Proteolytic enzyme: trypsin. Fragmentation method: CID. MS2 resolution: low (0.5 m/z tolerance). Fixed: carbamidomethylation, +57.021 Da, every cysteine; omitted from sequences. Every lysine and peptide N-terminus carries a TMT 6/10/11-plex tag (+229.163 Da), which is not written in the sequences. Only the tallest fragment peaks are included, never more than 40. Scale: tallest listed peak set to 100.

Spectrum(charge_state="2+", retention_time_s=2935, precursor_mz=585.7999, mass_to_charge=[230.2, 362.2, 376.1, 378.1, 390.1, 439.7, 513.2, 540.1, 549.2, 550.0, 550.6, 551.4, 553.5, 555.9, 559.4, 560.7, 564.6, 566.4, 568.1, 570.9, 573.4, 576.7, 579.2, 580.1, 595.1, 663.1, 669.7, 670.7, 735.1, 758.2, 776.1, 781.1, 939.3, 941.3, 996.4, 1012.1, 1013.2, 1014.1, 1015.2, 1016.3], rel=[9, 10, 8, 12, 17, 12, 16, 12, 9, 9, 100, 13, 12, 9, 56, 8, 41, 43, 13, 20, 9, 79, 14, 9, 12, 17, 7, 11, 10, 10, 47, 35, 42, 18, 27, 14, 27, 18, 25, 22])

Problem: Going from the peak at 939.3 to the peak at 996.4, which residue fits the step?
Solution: gap=57.1; residue=glycine (G); residue mass=57.0

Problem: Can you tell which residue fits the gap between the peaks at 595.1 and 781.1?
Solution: The spacing comes out at 186.0. That corresponds to tryptophan (W), residue mass 186.1.

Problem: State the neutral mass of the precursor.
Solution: First m/z − 1.00728, then × 2: 1169.585 Da.

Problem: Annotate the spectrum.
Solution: precursor-H2O^2 (576.7), b4 (776.1), b5 (939.3), y6 (781.1), b6 (996.4), b3 (663.1), b1 (390.1), y3-NH3 (378.1), y5 (595.1), b4-H2O (758.2), a1 (362.2)

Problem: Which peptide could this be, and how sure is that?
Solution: CWSLYGR 98%

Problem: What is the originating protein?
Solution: Autophagy-related protein 9A (Atg9a, Q68FE2), residues 331 to 337.

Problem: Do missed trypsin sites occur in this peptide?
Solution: Zero missed sites.

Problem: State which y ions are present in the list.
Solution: y5 and y6.

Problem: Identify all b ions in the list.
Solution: b1, b3, b4, b5 and b6.